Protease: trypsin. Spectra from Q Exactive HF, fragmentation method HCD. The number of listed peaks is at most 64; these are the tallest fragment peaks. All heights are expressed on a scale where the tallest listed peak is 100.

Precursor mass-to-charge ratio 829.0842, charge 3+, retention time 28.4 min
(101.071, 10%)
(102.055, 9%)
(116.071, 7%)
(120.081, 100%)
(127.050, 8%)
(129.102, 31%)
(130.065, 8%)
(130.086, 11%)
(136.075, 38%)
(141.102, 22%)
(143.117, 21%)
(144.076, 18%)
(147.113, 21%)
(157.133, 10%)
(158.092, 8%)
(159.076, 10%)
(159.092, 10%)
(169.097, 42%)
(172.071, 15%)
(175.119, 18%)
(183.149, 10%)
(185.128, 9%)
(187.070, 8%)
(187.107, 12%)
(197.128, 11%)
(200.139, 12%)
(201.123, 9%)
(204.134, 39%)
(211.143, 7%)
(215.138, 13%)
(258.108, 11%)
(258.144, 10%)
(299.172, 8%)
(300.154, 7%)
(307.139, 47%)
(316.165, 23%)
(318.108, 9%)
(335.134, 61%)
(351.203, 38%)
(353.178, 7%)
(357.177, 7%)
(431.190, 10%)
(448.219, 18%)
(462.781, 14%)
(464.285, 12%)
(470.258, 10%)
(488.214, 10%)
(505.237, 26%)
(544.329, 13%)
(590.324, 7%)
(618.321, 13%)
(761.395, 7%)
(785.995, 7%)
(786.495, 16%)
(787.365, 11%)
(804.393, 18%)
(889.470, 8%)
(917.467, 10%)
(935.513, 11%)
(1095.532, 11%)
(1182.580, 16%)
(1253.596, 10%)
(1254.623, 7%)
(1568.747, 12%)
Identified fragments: 147.11 = y1, 204.13 = y2, 351.20 = y3, 464.29 = y4, 935.51 = y8, 1095.53 = y9, 1182.58 = y10, 1253.60 = y11, 1568.75 = y14, 172.07 = b1, 335.13 = b2, 448.22 = b3, 505.24 = b4, 618.32 = b5, 804.39 = b7, 917.47 = b8, 129.10 = y1-H2O, 130.09 = y1-NH3, 187.11 = y2-NH3, 318.11 = b2-NH3, 431.19 = b3-NH3, 488.21 = b4-NH3, 787.37 = b7-NH3, 144.08 = a1, 307.14 = a2, 590.32 = a5, 889.47 = a8, 141.10 = internal PA-CO, 159.08 = internal AS, 169.10 = internal PA, 183.15 = internal IP-CO, 187.07 = internal EG, 211.14 = internal IP, 258.11 = internal QE, 300.15 = internal GIE, 316.17 = internal PAF, 357.18 = internal GIEG, 101.07 = immonium Q, 102.06 = immonium E, 120.08 = immonium F, 136.08 = immonium Y
Potential peptides:
1. (cam)-NYLGIEGIPAFASC(cam)TQELLFGK (medium, 80%)
2. none of these (very low, 20%)